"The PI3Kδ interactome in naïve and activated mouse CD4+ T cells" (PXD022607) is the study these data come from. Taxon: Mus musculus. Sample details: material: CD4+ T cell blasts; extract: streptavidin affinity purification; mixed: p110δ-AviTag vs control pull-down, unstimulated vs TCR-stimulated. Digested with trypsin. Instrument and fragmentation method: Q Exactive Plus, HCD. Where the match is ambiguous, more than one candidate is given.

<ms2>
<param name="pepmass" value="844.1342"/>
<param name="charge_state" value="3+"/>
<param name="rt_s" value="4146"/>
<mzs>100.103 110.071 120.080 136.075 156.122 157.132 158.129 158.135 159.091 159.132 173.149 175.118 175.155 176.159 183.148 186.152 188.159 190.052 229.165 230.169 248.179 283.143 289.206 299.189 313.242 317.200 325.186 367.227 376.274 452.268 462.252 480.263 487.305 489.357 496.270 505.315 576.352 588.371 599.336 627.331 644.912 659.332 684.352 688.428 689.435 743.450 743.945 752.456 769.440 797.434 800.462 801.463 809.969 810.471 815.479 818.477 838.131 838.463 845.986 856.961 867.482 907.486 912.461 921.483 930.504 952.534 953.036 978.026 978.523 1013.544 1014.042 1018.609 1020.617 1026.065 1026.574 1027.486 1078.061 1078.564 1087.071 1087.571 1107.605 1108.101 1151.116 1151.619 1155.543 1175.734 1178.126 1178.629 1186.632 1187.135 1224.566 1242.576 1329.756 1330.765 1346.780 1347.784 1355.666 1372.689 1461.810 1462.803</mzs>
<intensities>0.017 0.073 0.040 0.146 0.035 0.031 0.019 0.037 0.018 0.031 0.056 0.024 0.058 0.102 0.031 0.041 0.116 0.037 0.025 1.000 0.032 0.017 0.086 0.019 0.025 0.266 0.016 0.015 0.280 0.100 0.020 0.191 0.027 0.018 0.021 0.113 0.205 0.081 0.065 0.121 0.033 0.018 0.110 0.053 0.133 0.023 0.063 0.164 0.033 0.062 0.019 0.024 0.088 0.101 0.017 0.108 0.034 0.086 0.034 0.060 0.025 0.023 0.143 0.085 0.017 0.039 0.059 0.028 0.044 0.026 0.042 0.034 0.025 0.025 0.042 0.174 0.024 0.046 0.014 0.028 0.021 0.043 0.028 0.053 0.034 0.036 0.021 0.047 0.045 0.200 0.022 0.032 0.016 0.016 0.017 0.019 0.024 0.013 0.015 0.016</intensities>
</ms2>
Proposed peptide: [TMT6plex]-SYFGLDDQSIK[TMT6plex]EIAEK[TMT6plex]
Certainty: 99%
Modifications: a TMT 6/10/11-plex tag on the N-terminus, a TMT 6/10/11-plex tag on K11 and a TMT 6/10/11-plex tag on K16; Chemical formula: C106[13C]12H187N22[15N]3O35; Calculated mass: 2529.3935 Da; Precursor mass error: -5.0 ppm; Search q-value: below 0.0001; Protein match: Interferon gamma inducible protein 47 (Ifi47, Q99M59); Protein positions: 323-338; Organism: Mus musculus; Measured neutral mass: 2529.381 Da
Matched peaks: 120.080 -> Imm-F | 136.075 -> Imm-Y | 230.169 -> tag ion | 289.206 -> a(1) | 317.200 -> b(1) | 376.274 -> y(1) | 452.268 -> a(2) | 462.252 -> b(2)-H2O | 480.263 -> b(2) | 487.305 -> y(2)-H2O | 505.315 -> y(2) | 576.352 -> y(3) | 588.371 -> y(6)^2 | 599.336 -> a(3) | 627.331 -> b(3) | 644.912 -> y(7)^2 | 684.352 -> b(4) | 688.428 -> y(8)^2 | 689.435 -> y(4) | 743.450 -> y(9)-H2O^2 | 743.945 -> y(9)-NH3^2 | 752.456 -> y(9)^2 | 769.440 -> a(5) | 797.434 -> b(5) | 800.462 -> y(5)-H2O | 809.969 -> y(10)^2 | 810.471 -> y(10)^2+i | 818.477 -> y(5) | 838.131 -> precursor-H2O^3 | 838.463 -> precursor-NH3^3 | 856.961 -> b(11)^2 | 867.482 -> y(11)^2 | 912.461 -> b(6) | 921.483 -> b(12)^2 | 952.534 -> y(13)^2 | 953.036 -> y(13)^2+i | 978.026 -> b(13)^2 | 978.523 -> b(13)^2+i | 1013.544 -> b(14)^2 | 1014.042 -> b(14)^2+i | 1026.065 -> y(14)^2 | 1026.574 -> y(14)^2+i | 1027.486 -> b(7) | 1078.061 -> b(15)^2 | 1078.564 -> b(15)^2+i | 1107.605 -> y(15)^2 | 1108.101 -> y(15)^2+i | 1155.543 -> b(8) | 1175.734 -> y(6) | 1224.566 -> b(9)-H2O | 1242.576 -> b(9) | 1355.666 -> b(10)